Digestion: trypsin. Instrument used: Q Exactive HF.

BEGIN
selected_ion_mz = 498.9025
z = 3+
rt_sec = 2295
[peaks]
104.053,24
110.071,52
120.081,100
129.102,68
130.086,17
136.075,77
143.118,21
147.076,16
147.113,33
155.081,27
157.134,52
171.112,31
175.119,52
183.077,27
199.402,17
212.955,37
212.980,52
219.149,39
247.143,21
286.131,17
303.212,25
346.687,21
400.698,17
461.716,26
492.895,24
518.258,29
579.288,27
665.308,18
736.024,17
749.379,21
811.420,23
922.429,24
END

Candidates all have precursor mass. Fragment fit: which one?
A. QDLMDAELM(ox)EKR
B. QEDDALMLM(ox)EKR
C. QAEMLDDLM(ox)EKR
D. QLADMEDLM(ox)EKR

Candidate C.

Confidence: 0.99
Fragment matches: imm. M 104.053 | y1 175.119 | b2-NH3 183.077 | y2 303.212 | y5++ 346.687 | y7++ 461.716 | precursor-H2O+++ 492.895 | y8++ 518.258 | y4 579.288 | y7 922.429